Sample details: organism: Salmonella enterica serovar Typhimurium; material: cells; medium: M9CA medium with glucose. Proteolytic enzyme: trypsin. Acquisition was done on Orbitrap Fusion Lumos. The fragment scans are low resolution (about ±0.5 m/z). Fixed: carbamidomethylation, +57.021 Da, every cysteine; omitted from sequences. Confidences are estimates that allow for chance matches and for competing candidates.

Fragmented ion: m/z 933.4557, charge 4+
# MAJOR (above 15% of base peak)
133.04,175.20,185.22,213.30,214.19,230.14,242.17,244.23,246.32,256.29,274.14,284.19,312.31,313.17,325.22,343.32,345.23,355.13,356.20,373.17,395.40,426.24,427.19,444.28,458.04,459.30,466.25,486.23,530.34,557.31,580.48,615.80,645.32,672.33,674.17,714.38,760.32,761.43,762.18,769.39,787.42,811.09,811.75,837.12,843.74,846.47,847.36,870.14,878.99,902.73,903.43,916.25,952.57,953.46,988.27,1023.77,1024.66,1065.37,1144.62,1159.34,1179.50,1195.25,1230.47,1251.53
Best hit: VLCLADDEQDALTQLAAVLAVGSQALW(diox)SDDAFHR, 90%
Modified residues: dioxidation on W27
Error: -0.2 ppm
Bond coverage: 21 of 33
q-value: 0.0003
Neutral mass: 3729.794 Da
Order taken from the database: V1-L2, E8-A11, L12-L15, V18-L19, G22-L26
What each peak is: 175.20 (y(1)), 185.22 (a(2)), 213.30 (b(2)), 230.14 (y(3) 2+), 312.31 (y(2)), 345.23 (a(3)), 355.13 (b(3)-H2O), 373.17 (b(3)), 459.30 (y(3)), 486.23 (b(4)), 530.34 (y(4)), 557.31 (b(5)), 615.80 (b(11) 2+), 645.32 (y(5)), 672.33 (b(6)), 760.32 (y(6)), 761.43 (y(13) 2+), 769.39 (b(7)-H2O), 787.42 (b(7)), 811.09 (y(14) 2+), 846.47 (y(15) 2+), 847.36 (y(7)), 952.57 (y(17) 2+), 988.27 (y(18) 2+), 1023.77 (y(19) 2+), 1065.37 (y(8)), 1230.47 (b(11)), 1251.53 (y(23) 2+)